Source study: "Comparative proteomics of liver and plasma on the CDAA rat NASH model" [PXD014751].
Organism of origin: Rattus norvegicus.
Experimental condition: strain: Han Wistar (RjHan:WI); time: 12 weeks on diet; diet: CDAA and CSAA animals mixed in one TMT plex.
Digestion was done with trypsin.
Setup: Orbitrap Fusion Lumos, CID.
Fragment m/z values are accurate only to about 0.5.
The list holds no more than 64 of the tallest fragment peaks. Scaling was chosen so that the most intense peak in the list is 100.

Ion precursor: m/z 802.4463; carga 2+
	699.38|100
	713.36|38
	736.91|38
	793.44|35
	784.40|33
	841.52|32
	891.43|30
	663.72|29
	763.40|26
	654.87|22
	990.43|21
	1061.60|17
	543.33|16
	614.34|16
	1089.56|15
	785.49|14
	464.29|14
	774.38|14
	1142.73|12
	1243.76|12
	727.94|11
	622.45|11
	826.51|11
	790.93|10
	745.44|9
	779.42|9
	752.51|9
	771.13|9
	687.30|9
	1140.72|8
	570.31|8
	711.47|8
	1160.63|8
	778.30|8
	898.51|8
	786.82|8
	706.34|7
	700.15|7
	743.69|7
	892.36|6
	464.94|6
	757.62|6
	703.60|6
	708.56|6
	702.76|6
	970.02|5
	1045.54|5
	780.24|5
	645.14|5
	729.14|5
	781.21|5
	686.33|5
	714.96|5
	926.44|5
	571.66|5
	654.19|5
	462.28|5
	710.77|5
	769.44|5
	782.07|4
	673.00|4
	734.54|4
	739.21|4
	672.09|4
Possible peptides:
1. [+229.1629]-EAIAVQGPFTTAGL - confident
Mods: a TMT 6/10/11-plex tag on the N-terminus
Chemical formula: C70[13C]4H119N16[15N]O22
Precursor mass error: -2.5 ppm
Share of listed intensity explained: 35%
Cleavages seen: 7 of 13
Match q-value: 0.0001
Protein's organism: Rattus norvegicus
Neutral mass: 1602.878 Da
Order taken from the database: E1-I3, P8-F9, T11-L14
Matched peaks:
	699.38|100 ?
	713.36|38 b5
	736.91|38 ?
	793.44|35 precursor-H2O++
	784.40|33 ?
	841.52|32 b6
	891.43|30 y9
	663.72|29 ?
	763.40|26 y8
	654.87|22 ?
	990.43|21 y10
	1061.60|17 y11
	543.33|16 b3
	614.34|16 b4
	1089.56|15 ?
	785.49|14 ?
	464.29|14 ?
	774.38|14 ?
	1142.73|12 b9
	1243.76|12 b10
	727.94|11 ?
	622.45|11 ?
	826.51|11 ?
	790.93|10 ?
	745.44|9 y8-H2O
	779.42|9 ?
	752.51|9 ?
	771.13|9 ?
	687.30|9 ?
	1140.72|8 ?
	570.31|8 ?
	711.47|8 ?
	1160.63|8 ?
	778.30|8 ?
	898.51|8 b7
	786.82|8 ?
	706.34|7 y7
	700.15|7 ?
	743.69|7 ?
	892.36|6 y9 M+1
	464.94|6 ?
	757.62|6 ?
	703.60|6 ?
	708.56|6 ?
	702.76|6 ?
	970.02|5 ?
	1045.54|5 ?
	780.24|5 ?
	645.14|5 ?
	729.14|5 ?
	781.21|5 ?
	686.33|5 ?
	714.96|5 ?
	926.44|5 ?
	571.66|5 ?
	654.19|5 ?
	462.28|5 y5
	710.77|5 ?
	769.44|5 ?
	782.07|4 ?
	673.00|4 ?
	734.54|4 ?
	739.21|4 ?
	672.09|4 ?